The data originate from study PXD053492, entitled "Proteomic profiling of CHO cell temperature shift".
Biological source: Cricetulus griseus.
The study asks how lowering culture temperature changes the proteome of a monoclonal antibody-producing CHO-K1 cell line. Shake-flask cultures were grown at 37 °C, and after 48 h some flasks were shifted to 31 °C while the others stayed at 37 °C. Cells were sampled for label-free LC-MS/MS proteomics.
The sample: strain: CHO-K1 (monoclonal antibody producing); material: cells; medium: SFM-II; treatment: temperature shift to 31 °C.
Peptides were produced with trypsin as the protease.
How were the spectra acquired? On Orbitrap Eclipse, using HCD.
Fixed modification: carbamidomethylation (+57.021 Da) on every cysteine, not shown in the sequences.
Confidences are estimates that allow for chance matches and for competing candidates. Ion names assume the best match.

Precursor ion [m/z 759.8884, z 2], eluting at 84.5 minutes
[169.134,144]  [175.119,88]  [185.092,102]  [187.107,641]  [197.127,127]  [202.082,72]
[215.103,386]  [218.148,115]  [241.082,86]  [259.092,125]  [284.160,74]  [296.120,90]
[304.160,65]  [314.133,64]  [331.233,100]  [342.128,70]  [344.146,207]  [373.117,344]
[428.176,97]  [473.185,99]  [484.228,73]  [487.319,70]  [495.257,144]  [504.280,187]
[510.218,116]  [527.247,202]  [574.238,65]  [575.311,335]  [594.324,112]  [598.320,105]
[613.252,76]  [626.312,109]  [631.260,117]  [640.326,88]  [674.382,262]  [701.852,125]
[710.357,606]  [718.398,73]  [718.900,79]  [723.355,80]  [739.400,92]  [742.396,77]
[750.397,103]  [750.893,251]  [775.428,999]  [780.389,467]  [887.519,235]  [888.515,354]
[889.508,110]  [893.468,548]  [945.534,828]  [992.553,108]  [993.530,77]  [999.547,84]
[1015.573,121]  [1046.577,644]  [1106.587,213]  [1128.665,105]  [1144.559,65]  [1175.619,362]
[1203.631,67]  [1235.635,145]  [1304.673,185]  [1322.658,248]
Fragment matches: y_7 (775.428), y_9 (945.534), y_10 (1046.577), a_2 (187.107), b_2 (215.103), y_11 (1175.619), y_8 (888.515), y_5 (575.311), y_6 (674.382), precursor-H2O(2+) (750.893), b_3 (344.146), y_4 (504.280), y_12 (1304.673), internal EE (259.092), b_6 (631.260), b_4 (473.185), y_1 (175.119), internal EE-H2O (241.082), b_6-H2O (613.252), y_2 (304.160), b_5 (574.238)
Possible identities:
#1 DVEETGITVASLER (prob. 90%)
Formula: C63H107N17O26
Calculated monoisotopic mass: 1517.7573 Da
Precursor error: +3.2 ppm
Bond coverage: 11 of 13
Measured neutral mass: 1517.762 Da
Residues the ladder does not order: D1-V2, S11-L12